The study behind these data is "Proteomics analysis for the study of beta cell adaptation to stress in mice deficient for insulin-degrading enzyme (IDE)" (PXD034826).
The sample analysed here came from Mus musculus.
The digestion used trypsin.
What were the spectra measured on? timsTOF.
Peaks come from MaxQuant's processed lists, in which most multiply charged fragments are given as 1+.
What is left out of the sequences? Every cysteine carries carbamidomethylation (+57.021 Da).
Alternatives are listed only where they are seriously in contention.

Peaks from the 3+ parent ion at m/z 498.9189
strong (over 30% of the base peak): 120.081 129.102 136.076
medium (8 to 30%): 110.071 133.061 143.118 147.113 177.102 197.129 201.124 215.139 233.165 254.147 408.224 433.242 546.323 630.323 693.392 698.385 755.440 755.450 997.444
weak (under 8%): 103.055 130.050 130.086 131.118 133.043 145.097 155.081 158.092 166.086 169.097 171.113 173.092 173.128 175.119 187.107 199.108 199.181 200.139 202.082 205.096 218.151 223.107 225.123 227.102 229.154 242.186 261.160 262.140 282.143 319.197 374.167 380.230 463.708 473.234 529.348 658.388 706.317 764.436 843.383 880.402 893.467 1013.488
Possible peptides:
* TASNVEEAFINTAK | confident
Theoretical neutral mass: 1493.7362 Da
Precursor error: -0.9 ppm
Bond coverage: 11 of 13
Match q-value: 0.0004
Species: Mus musculus
Observed mass: 1493.735 Da
Identified fragments: Imm-F 120.08, y1-H2O+ 129.10, y1+ 147.11, y5+ 546.32, y4+ 433.24, y2-NH3+ 201.12, y6+ 693.39, a2+ 145.10, y1-NH3+ 130.09, b2+ 173.09, b5+ 473.23, y2+ 218.15, y2-H2O+ 200.14, y7+ 764.44, y8+ 893.47, b4+ 374.17, y3+ 319.20, b2-H2O+ 155.08